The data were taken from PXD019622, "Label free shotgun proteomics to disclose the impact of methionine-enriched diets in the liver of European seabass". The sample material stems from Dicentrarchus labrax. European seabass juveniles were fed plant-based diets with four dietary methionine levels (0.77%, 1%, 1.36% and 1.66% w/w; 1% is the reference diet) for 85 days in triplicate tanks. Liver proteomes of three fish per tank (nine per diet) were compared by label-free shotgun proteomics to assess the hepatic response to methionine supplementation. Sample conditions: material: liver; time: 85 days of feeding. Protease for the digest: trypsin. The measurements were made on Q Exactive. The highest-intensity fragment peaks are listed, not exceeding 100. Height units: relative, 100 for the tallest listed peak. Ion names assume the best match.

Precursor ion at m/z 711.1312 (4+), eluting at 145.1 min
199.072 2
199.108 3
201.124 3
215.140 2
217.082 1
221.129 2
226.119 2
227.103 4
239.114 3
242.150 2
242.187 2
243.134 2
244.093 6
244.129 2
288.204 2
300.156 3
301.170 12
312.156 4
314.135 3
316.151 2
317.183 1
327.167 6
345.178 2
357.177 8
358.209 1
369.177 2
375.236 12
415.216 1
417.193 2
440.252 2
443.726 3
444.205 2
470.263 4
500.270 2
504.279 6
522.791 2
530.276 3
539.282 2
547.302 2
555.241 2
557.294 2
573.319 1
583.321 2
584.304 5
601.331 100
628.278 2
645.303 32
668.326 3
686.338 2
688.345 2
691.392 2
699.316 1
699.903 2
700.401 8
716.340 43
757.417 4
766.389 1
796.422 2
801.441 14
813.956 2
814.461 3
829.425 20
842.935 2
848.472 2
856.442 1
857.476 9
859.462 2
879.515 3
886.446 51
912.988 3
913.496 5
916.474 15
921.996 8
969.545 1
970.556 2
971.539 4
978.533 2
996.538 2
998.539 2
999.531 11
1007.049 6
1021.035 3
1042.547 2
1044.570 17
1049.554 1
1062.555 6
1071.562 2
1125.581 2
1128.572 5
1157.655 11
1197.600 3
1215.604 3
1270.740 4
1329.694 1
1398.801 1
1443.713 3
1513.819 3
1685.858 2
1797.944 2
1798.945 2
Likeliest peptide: no confident match